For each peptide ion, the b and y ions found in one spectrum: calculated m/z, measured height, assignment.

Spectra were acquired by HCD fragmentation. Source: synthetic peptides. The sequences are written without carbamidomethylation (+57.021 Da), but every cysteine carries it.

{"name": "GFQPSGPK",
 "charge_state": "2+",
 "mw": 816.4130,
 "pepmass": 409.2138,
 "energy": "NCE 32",
 "mz_values": [613.330, 485.272, 388.219, 301.187, 244.166, 205.097, 147.113],
 "intensity_values": [18, 100, 20, 24, 25, 16, 13],
 "label": ["y6", "y5", "y4", "y3", "y2", "b2", "y1"]}

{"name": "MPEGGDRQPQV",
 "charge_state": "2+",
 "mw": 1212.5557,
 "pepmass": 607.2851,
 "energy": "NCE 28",
 "mz_values": [1096.484, 1082.522, 985.470, 871.373, 856.427, 799.406, 743.314, 742.384, 627.357, 587.213, 548.746, 541.765, 493.239, 484.716, 471.256, 436.190, 415.165, 358.143, 343.198, 246.145, 229.101, 118.086],
 "intensity_values": [1, 21, 33, 14, 37, 7, 3, 3, 5, 2, 20, 100, 5, 3, 1, 4, 2, 15, 16, 1, 8, 1],
 "label": ["b10", "y10", "y9", "b8", "y8", "y7", "b7", "y6", "y5", "b6", "b10^2", "y10^2", "y9^2", "b9^2", "y4", "b8^2", "b4", "b3", "y3", "y2", "b2", "y1"]}

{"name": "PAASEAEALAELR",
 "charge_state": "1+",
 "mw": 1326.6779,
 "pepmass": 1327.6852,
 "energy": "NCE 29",
 "mz_values": [1159.595, 1153.573, 1088.558, 1040.490, 1001.526, 911.447, 872.484, 840.410, 727.326, 672.404, 656.289, 601.367, 527.246, 488.283, 456.209, 417.246, 327.166, 288.203, 240.134, 175.119],
 "intensity_values": [10, 20, 5, 40, 3, 26, 62, 34, 37, 82, 21, 6, 13, 8, 10, 5, 3, 100, 4, 29],
 "label": ["y11", "b12", "y10", "b11", "y9", "b10", "y8", "b9", "b8", "y6", "b7", "y5", "b6", "y4", "b5", "y3", "b4", "y2", "b3", "y1"]}

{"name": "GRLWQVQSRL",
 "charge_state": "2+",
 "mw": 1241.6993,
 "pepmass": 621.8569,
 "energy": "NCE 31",
 "mz_values": [1029.584, 916.500, 740.420, 730.421, 641.352, 556.310, 214.130],
 "intensity_values": [52, 60, 49, 100, 53, 80, 39],
 "label": ["y8", "y7", "b6", "y6", "b5", "b9^2", "b2"]}

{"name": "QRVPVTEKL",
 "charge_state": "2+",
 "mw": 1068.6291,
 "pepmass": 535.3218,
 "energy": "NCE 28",
 "mz_values": [938.542, 810.447, 686.408, 681.404, 580.357, 490.287, 469.775, 405.727, 389.239, 384.235, 341.206, 285.167, 260.197, 241.148, 132.102],
 "intensity_values": [5, 100, 4, 26, 28, 8, 7, 3, 5, 8, 1, 4, 27, 1, 3],
 "label": ["b8", "b7", "y6", "b6", "b5", "y4", "b8^2", "b7^2", "y3", "b3", "b6^2", "b2", "y2", "b4^2", "y1"]}

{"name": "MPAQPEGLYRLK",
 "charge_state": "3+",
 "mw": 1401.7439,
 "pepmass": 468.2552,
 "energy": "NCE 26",
 "mz_values": [1174.658, 1103.621, 975.562, 878.509, 824.397, 749.467, 711.313, 692.445, 654.292, 636.359, 587.833, 579.361, 552.314, 525.249, 488.285, 439.758, 428.196, 416.298, 375.237, 346.726, 300.138, 290.184, 260.197, 229.101, 147.113],
 "intensity_values": [1, 1, 39, 3, 1, 19, 5, 2, 1, 100, 16, 16, 7, 3, 31, 1, 10, 2, 7, 2, 3, 2, 1, 2, 3],
 "label": ["y10", "y9", "y8", "y7", "b8", "y6", "b7", "y5", "b6", "y11^2", "y10^2", "y4", "y9^2", "b5", "y8^2", "y7^2", "b4", "y3", "y6^2", "y5^2", "b3", "y4^2", "y2", "b2", "y1"]}

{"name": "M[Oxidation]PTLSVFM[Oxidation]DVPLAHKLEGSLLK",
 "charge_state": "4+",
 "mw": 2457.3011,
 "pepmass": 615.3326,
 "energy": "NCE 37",
 "mz_values": [1305.789, 1095.652, 1024.615, 887.556, 792.396, 760.446, 759.461, 653.398, 646.377, 645.328, 548.330, 546.259, 517.334, 512.811, 459.227, 435.934, 346.143, 260.197, 245.095, 187.144, 147.113],
 "intensity_values": [15, 14, 20, 27, 24, 24, 29, 100, 9, 34, 21, 13, 11, 19, 8, 10, 10, 25, 20, 14, 51],
 "label": ["y12", "y10", "y9", "y8", "b7", "y14^2", "y7", "y12^2", "y6", "b6", "y10^2", "b5", "y5", "y9^2", "b4", "y12^3", "b3", "y2", "b2", "y3^2", "y1"]}

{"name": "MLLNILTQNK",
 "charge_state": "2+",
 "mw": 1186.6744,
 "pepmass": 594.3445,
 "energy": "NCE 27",
 "mz_values": [1056.641, 1041.576, 943.557, 927.533, 830.473, 716.430, 698.427, 603.346, 585.343, 528.824, 490.262, 472.259, 389.214, 358.216, 261.156, 245.132, 147.113],
 "intensity_values": [15, 1, 100, 2, 82, 31, 5, 71, 25, 4, 45, 24, 8, 18, 9, 84, 3],
 "label": ["y9", "b9", "y8", "b8", "y7", "y6", "b6", "y5", "b5", "y9^2", "y4", "b4", "y3", "b3", "y2", "b2", "y1"]}

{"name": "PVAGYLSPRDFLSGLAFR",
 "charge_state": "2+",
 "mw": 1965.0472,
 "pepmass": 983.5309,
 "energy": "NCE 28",
 "mz_values": [1791.943, 1644.874, 1573.837, 1403.732, 1365.727, 1056.547, 1025.542, 941.520, 910.515, 896.475, 885.470, 849.952, 822.941, 787.422, 739.909, 730.880, 688.366, 683.367, 650.362, 639.851, 601.334, 563.330, 488.250, 393.224, 325.187, 268.166, 197.128, 175.119],
 "intensity_values": [20, 9, 15, 9, 7, 88, 14, 13, 100, 7, 18, 6, 26, 9, 9, 6, 21, 12, 13, 19, 25, 10, 30, 8, 17, 27, 28, 79],
 "label": ["b17", "b16", "b15", "b13", "y12", "b10", "y9", "b9", "y8", "b17^2", "y16^2", "y15^2", "b16^2", "b15^2", "y13^2", "b14^2", "b7", "y12^2", "y6", "y11^2", "b6", "y5", "b5", "y3", "b4", "b3", "b2", "y1"]}